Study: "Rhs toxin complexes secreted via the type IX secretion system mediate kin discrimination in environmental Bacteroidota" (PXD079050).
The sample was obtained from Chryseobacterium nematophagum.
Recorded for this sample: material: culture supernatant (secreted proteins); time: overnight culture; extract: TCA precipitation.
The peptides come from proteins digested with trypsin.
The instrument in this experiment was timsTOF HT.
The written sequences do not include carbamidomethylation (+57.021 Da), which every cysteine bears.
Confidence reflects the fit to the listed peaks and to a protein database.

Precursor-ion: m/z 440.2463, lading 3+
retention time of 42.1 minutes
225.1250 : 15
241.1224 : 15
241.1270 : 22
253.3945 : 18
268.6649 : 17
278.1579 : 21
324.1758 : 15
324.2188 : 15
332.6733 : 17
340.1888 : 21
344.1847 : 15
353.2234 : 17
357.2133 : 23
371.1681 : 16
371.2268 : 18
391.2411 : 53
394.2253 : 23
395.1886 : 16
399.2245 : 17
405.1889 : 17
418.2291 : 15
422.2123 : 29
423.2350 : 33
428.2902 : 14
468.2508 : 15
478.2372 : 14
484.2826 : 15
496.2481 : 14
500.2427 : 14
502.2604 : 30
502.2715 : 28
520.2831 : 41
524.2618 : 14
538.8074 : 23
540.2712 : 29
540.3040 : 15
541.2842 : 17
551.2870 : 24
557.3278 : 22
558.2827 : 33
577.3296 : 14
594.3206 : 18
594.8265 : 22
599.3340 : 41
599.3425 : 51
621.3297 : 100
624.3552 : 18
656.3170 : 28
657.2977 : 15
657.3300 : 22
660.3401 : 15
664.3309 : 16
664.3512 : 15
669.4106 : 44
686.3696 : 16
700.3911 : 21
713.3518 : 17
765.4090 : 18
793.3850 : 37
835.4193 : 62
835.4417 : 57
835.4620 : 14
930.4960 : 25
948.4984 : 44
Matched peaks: y2 at 278.1579, y3 at 391.2411, y4 at 520.2831, y5 at 621.3297, y7 at 835.4193, y8 at 948.4984, y9^2 at 538.8074, b3 at 371.2268, b5 at 599.3425, y4-H2O at 502.2715, y8-H2O at 930.4960, y10-H2O^2 at 594.3206, b2-H2O at 225.1250, b3-H2O at 353.2234, internal-TEL at 344.1847, internal-KID at 357.2133, y10-H2O^2 isotope at 594.8265
Top candidate: LEKIDVTELMK
Assignment confidence: almost certain
Close rivals: nothing close
Elemental formula: C58H103N13O19S | Monoisotopic mass: 1317.7214 Da | Precursor mass error: -3.3 ppm | Cleavages seen: 8 of 10 | Source protein: Insulinase family protein (D1632_00705, A0A3M7LG34) | Protein positions: 703-713 | Species: Chryseobacterium nematophagum | Stretches of unproven order: L1-E2, M10-K11